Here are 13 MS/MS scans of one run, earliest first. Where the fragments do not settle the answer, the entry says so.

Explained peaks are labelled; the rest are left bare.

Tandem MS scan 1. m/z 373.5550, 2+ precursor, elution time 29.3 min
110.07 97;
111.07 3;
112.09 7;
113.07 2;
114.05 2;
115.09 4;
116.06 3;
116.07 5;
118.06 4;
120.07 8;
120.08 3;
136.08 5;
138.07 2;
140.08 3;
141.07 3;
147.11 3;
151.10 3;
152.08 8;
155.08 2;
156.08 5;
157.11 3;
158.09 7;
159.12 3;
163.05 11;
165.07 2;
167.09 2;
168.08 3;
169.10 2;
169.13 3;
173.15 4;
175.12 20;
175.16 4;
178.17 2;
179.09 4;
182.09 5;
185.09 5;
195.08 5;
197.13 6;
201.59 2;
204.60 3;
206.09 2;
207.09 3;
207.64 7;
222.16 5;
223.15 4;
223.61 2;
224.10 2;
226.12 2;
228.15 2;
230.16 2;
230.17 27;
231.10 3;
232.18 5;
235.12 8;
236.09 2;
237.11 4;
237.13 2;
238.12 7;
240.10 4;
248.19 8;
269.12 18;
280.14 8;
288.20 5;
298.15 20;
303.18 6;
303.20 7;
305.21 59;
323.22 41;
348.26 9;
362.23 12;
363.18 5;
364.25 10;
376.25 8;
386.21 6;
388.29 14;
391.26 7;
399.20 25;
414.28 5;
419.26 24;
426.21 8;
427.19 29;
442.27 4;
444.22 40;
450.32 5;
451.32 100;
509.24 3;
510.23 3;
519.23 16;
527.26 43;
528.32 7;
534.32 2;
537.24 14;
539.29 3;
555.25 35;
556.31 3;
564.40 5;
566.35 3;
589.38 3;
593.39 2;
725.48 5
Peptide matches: no peptide assigned

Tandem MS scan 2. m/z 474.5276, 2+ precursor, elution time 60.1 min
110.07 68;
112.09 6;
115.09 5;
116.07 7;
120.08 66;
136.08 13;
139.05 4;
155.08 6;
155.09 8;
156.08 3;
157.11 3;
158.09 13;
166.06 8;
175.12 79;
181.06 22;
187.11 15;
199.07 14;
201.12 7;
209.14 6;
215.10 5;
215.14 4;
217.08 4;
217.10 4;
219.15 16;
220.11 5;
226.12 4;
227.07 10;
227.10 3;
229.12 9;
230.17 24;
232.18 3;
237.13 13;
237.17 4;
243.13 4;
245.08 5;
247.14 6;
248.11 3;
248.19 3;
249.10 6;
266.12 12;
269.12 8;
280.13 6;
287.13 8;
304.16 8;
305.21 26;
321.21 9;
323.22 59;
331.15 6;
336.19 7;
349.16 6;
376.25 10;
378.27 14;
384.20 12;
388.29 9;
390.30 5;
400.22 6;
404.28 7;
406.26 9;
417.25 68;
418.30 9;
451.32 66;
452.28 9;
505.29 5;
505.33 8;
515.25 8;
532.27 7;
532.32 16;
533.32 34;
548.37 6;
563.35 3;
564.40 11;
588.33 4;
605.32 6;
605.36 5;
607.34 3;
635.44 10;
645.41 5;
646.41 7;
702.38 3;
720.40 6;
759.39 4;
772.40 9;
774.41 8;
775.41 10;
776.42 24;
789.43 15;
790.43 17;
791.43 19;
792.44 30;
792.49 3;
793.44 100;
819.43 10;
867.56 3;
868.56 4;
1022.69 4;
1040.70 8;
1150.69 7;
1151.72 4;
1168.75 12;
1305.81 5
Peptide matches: no confident match

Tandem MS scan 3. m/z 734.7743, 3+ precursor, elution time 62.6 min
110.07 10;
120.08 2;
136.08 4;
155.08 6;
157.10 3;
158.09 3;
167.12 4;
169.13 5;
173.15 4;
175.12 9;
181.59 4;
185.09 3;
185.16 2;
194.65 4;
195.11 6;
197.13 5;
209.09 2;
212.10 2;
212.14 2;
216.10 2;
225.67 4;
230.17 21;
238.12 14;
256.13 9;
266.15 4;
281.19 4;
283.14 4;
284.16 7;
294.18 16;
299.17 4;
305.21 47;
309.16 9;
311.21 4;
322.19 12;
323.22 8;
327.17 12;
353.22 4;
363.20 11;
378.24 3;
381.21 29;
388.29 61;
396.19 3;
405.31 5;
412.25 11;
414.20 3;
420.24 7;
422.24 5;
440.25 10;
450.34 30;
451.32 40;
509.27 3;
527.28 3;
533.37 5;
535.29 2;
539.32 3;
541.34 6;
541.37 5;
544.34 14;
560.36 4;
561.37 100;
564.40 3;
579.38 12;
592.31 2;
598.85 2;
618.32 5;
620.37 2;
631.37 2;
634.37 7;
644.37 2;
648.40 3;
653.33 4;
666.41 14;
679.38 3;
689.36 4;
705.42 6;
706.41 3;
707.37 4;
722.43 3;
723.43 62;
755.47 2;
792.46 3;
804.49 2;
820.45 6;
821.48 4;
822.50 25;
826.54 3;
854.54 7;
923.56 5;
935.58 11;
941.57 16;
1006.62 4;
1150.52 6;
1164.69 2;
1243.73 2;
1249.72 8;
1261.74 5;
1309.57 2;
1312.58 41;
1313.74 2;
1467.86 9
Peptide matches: no confident match

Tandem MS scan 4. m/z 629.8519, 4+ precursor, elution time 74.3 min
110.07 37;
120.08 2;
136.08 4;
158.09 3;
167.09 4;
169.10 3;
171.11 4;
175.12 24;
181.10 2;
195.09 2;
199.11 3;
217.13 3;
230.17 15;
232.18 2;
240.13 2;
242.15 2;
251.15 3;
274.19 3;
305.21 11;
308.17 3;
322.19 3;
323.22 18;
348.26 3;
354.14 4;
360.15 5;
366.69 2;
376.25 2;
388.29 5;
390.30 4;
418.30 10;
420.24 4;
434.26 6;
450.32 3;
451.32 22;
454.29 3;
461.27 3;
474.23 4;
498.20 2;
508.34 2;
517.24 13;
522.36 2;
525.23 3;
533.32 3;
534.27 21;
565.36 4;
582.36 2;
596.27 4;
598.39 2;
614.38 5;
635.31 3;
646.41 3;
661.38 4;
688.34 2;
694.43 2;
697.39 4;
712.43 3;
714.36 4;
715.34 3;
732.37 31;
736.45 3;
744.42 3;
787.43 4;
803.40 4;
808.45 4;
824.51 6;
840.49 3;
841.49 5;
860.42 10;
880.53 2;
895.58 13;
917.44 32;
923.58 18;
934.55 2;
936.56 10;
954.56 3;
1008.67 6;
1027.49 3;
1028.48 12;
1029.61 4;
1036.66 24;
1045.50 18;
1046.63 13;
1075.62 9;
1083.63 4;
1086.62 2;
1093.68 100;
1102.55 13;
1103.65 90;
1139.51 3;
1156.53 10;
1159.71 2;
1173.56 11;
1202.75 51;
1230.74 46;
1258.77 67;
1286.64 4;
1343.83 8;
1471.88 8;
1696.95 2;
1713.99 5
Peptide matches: not identified

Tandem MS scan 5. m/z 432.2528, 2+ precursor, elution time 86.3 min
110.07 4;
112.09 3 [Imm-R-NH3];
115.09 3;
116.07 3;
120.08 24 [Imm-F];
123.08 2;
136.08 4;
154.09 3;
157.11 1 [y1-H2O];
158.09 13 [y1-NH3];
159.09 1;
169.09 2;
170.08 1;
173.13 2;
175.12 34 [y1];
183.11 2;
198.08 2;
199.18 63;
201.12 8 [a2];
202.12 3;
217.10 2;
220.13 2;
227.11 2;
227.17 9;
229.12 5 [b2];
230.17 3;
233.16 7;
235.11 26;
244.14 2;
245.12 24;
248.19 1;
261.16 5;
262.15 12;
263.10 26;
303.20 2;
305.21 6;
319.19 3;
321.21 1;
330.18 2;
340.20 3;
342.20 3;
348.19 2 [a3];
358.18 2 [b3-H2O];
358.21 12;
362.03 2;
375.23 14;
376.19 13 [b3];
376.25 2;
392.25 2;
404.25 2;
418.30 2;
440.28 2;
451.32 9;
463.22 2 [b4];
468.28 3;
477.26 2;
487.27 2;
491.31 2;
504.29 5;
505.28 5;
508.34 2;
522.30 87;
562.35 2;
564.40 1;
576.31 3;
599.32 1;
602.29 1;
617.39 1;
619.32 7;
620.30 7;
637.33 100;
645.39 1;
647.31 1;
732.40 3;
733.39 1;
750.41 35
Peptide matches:
  [Acetyl]-VSFSLLR, 0.55

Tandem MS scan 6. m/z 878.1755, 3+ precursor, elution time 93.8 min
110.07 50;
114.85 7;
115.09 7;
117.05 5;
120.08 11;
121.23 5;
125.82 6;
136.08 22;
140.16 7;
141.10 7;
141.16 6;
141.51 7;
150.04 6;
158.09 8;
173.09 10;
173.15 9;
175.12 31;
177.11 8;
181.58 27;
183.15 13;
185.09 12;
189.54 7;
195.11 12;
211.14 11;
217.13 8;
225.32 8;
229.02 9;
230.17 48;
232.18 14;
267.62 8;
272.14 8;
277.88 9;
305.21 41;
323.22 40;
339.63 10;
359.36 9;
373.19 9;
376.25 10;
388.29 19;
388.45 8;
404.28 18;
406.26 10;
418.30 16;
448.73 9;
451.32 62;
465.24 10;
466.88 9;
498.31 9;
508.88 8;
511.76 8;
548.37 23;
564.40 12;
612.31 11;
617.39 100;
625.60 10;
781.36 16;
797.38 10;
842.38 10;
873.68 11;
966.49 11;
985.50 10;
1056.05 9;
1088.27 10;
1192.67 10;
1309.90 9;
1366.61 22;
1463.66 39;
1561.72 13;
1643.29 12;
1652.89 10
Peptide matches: no peptide assigned

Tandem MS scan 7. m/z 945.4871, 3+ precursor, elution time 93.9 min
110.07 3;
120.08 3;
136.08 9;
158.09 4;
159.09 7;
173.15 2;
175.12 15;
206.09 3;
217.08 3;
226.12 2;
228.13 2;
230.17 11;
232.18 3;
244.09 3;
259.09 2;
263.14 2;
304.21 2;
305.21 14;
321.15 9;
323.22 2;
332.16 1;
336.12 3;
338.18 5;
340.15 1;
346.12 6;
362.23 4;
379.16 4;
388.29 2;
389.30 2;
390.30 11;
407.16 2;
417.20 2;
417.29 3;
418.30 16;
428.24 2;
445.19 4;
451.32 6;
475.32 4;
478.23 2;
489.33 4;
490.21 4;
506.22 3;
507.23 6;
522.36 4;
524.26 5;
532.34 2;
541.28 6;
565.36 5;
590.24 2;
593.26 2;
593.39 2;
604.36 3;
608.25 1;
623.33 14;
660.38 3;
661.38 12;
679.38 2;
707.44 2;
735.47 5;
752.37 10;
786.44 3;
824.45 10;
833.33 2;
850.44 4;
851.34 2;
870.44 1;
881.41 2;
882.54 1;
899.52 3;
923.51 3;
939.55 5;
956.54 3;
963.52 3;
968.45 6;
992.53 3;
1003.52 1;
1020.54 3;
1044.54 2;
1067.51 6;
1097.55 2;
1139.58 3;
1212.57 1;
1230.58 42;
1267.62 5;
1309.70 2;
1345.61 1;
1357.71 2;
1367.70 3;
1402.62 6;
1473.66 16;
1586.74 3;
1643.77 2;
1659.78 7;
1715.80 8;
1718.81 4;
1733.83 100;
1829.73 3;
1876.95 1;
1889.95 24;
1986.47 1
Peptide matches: unknown
A peptide near this m/z would explain some peaks: [TMTpro]-IAGDYVSEEVWYR (2+, m/z 945.98): 175.12 (y1); 338.18 (y2); 489.33 (b2); 524.26 (y3); 623.33 (y4); 661.38 (b4); 752.37 (y5); 824.45 (b5); 881.41 (y6); 923.51 (b6); 968.45 (y7); 1067.51 (y8); 1139.58 (b8); 1230.58 (y9); 1345.61 (y10); 1367.70 (b10); 1402.62 (y11); 1473.66 (y12)

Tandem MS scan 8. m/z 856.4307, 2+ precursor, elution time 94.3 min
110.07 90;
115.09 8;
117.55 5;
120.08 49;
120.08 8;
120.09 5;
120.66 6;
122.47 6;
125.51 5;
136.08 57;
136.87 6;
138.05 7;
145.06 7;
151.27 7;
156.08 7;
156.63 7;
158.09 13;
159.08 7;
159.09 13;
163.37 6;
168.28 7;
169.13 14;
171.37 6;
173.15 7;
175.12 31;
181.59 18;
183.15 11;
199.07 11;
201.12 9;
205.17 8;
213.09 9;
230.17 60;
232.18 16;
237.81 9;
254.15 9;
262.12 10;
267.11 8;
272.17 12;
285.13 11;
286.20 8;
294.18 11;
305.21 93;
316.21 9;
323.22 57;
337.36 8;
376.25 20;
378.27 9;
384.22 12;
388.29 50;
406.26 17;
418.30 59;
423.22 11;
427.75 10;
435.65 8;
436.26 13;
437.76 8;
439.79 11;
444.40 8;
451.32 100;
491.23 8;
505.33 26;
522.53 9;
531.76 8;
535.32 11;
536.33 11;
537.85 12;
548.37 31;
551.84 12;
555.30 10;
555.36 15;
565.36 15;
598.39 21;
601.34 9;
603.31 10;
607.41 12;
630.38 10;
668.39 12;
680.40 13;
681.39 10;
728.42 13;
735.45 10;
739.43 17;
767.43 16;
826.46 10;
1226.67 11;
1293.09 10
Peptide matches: unidentified

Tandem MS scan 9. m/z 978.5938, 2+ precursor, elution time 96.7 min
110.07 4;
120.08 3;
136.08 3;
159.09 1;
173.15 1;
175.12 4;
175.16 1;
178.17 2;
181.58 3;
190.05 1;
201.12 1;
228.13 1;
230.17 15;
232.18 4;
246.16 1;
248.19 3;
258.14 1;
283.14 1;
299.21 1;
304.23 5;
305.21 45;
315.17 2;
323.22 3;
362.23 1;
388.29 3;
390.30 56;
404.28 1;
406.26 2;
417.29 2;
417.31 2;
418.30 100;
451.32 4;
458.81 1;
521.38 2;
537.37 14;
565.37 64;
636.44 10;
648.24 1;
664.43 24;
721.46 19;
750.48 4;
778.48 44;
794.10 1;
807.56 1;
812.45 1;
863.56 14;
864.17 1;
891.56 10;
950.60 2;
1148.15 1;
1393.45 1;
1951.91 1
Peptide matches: not identified

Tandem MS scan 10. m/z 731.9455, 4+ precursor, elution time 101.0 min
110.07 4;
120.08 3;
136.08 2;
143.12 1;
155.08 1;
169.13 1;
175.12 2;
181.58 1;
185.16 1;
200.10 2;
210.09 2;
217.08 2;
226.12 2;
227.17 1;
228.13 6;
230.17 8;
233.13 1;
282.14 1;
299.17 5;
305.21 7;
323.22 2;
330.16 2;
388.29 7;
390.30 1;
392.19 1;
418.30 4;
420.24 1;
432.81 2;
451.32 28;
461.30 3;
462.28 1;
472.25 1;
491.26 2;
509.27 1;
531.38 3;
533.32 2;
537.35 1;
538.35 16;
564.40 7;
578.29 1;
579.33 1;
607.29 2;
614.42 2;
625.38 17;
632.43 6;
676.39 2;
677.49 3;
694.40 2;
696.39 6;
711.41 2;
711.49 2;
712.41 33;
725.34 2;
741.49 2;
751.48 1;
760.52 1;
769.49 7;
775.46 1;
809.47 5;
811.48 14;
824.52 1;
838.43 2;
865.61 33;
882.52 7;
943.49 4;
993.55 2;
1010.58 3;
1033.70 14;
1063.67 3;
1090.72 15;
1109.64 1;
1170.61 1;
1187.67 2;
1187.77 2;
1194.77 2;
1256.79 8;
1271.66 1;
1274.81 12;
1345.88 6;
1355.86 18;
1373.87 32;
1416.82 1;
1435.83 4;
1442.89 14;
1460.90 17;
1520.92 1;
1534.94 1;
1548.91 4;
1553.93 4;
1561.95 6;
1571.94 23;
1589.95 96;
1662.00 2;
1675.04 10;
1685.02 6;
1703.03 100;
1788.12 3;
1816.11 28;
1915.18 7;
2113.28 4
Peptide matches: no reliable match

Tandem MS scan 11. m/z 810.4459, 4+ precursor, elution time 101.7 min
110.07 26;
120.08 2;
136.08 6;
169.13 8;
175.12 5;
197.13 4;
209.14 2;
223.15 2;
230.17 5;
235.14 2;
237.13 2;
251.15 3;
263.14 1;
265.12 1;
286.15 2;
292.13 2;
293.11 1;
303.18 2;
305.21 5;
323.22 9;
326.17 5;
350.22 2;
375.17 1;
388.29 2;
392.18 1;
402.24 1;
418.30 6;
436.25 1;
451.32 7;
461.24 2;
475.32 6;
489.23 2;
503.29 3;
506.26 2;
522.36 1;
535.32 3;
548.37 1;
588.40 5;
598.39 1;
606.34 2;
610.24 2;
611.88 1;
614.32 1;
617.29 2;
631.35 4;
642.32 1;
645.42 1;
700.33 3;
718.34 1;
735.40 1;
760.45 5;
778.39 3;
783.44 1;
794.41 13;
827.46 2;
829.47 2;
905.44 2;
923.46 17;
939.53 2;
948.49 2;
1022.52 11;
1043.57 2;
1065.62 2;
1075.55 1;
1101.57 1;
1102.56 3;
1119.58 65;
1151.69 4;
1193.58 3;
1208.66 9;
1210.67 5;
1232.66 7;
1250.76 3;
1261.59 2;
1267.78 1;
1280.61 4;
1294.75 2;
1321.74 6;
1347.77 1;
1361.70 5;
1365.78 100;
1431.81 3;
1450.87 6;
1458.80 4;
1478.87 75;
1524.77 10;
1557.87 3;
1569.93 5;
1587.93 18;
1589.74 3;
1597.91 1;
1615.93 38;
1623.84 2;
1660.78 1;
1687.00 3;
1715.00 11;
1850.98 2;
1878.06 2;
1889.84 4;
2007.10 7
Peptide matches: not identified

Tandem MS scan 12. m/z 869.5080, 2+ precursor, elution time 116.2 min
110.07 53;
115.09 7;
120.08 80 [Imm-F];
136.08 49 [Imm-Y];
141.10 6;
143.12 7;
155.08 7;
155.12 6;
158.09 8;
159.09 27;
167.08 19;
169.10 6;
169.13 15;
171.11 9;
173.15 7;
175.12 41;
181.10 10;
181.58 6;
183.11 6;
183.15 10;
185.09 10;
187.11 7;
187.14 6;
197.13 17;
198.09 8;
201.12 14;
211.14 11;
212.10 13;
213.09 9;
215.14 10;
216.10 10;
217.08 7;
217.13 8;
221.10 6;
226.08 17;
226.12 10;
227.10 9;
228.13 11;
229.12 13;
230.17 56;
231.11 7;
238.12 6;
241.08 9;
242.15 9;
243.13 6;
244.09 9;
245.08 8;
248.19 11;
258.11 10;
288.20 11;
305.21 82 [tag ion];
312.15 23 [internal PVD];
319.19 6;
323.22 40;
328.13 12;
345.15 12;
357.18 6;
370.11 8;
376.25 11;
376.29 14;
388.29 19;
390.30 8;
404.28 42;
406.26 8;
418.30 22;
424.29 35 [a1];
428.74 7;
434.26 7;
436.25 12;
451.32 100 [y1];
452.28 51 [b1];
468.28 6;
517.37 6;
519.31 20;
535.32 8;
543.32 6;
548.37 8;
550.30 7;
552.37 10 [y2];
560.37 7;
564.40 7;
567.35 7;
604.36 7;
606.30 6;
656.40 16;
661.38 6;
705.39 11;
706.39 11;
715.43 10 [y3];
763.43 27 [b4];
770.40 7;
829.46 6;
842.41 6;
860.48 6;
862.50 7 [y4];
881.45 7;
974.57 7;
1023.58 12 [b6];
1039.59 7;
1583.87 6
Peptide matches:
  [TMTpro]-FPVDIFYTK[TMTpro], 0.80

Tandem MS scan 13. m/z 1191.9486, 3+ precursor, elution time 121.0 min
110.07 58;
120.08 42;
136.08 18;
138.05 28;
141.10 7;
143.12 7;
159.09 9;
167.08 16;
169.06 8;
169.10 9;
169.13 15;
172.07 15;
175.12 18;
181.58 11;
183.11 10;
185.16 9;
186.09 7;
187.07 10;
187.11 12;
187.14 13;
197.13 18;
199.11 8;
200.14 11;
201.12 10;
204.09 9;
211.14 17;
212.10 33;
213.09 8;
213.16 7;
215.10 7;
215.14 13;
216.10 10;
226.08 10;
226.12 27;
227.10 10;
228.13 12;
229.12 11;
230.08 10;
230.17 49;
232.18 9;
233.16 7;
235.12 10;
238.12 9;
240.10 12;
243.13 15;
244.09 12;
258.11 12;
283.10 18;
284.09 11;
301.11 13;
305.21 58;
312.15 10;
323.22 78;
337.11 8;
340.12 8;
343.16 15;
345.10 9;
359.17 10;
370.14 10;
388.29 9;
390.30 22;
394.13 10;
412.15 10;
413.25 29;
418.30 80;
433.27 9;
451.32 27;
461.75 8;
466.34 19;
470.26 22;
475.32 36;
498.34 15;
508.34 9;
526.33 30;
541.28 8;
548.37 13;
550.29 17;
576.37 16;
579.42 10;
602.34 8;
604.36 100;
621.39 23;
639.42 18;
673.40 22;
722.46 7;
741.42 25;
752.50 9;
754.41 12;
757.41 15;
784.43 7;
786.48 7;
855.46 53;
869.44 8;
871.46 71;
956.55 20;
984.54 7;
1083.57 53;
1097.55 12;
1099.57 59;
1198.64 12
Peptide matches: none found

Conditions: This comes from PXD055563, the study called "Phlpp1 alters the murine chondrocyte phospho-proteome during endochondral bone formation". Organism of origin: Mus musculus. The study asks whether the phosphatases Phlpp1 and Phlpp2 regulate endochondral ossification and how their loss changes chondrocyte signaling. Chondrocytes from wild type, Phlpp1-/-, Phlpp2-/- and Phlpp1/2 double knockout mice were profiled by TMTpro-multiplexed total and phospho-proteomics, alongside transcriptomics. Recorded for this sample: material: chondrocytes; extract: total protein (unenriched); fraction: 10. Digestion protease: trypsin. Run on Orbitrap Fusion Lumos.